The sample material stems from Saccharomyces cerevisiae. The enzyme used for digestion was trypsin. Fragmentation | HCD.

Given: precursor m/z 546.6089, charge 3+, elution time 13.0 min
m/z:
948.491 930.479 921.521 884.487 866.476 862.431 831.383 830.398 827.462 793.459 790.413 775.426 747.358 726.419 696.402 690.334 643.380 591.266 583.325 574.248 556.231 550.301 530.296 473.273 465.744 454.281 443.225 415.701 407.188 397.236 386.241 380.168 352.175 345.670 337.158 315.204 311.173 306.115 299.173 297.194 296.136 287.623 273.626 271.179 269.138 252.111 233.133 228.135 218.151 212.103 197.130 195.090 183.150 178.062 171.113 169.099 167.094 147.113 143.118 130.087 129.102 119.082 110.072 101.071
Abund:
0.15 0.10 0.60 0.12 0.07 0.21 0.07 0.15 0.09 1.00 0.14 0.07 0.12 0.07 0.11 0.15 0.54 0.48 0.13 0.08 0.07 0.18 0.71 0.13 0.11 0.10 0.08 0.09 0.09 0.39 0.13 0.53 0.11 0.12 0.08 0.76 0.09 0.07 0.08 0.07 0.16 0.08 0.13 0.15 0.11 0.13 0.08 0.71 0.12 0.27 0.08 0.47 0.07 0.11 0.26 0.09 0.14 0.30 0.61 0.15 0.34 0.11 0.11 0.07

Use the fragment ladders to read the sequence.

The precursor ion (m/z 546.6089, charge 3+) has a neutral mass of 1636.805 Da.

y fragments, read from the C-terminus, starting with one water and one proton (19.018):
y1 147.113: +128.095 = K
y2 218.151: +71.038 = A
y3 315.204: +97.053 = P
y4 386.241: +71.037 = A
y5 473.273: +87.032 = S
y6 530.296: +57.023 = G
y7 643.380: +113.084 = L/I
y8 790.413: +147.033 = M(+15.99)
y10 948.491: +158.078 = possibly A + S, or G + T (order not shown)
From the final y ion to the whole peptide (MH+): 689.32 = a gap, left open

Start at 1.007 (a proton) and follow the b series from the N-terminus:
b2 195.090: +194.083 = possibly G + H (order not shown)
b3 252.111: +57.021 = G
b4 380.168: +128.057 = Q
b6 591.266: +211.098 = possibly N + P (order not shown)
b7 690.334: +99.068 = V
b8 747.358: +57.024 = G

b 747.358 plus y 790.413 differs from the neutral mass plus two protons by 101.05 = T

Sequence with mass gaps: [194.083 Da]GQ[211.098 Da]VGTM(ox)LGSAPAK. Any L could be I.

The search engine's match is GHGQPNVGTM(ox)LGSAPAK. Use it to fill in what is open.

194.083 Da is GH, whose residues add up to 194.080.
211.098 Da is PN, whose residues add up to 211.096.
Whole peptide: calculated 1636.799 Da, measured 1636.805.

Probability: 0.99
Assigned peaks: 101.071 (immonium Q), 110.072 (immonium H), 129.102 (y1-H2O), 130.087 (y1-NH3), 143.118 (internal LG-CO), 147.113 (y1), 167.094 (a2), 169.099 (internal AP), 171.113 (internal LG), 195.090 (b2), 212.103 (internal PN), 218.151 (y2), 228.135 (y5-H2O++), 252.111 (b3), 287.623 (b6-NH3++), 296.136 (b6++), 297.194 (y3-H2O), 306.115 (internal GTM(ox)), 311.173 (internal PNV), 315.204 (y3), 337.158 (b7-NH3++), 345.670 (b7++), 352.175 (a4), 380.168 (b4), 386.241 (y4), 415.701 (b9-H2O++), 465.744 (y10-H2O++), 473.273 (y5), 530.296 (y6), 591.266 (b6), 643.380 (y7), 690.334 (b7), 726.419 (y8-CH4SO), 747.358 (b8), 790.413 (y8), 827.462 (y9-CH4SO), 830.398 (b9-H2O), 831.383 (b9-NH3), 884.487 (y10-CH4SO), 930.479 (y10-H2O), 948.491 (y10)